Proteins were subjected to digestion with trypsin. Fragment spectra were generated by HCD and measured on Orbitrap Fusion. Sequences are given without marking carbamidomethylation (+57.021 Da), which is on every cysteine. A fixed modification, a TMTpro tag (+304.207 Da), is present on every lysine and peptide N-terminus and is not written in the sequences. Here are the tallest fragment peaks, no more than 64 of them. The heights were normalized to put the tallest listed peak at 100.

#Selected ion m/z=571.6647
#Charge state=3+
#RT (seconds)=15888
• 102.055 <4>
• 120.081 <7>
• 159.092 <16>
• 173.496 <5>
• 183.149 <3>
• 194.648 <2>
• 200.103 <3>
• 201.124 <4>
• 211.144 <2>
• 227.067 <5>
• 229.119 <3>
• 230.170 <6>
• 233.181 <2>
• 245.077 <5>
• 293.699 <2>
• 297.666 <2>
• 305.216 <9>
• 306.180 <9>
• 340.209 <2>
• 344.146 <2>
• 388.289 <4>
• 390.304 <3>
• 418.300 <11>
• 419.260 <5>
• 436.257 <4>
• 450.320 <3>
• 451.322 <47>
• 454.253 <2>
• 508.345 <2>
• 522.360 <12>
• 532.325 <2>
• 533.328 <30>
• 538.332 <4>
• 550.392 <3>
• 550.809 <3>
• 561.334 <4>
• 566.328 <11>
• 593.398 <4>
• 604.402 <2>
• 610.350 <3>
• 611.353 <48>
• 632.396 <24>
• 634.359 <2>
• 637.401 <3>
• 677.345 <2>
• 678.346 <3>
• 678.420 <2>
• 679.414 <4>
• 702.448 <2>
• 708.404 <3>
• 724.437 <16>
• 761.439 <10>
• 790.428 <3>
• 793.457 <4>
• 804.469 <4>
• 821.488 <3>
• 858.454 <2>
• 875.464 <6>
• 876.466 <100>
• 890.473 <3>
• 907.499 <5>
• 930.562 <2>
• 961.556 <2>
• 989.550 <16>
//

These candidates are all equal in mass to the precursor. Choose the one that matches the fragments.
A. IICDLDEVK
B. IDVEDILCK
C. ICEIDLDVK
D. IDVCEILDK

B
Per candidate, the matched b and y ions number 3 for A, 10 for B, 3 for C and 4 for D.

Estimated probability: 99%
Labelled peaks:
ion	m/z
imm. E	102.055
int. VE-CO	201.124
int. ED-H2O	227.067
int. VE	229.119
int. ED	245.077
y2-NH3++	297.666
tag ion	305.216
y2++	306.180
int. DVE	344.146
a1+	390.304
b1+	418.300
y1+	451.322
b2+	533.328
a3+	604.402
y2+	611.353
b3+	632.396
y3+	724.437
b4+	761.439
b5-H2O+	858.454
b5+	876.466
a6+	961.556
b6+	989.550
Probably co-isolated: NFINNPLAQADWAAK [z=4] - y2+ 522.360, b2+ 566.328, y3+ 593.398, b3+ 679.414, b4+ 793.457, b5+ 907.499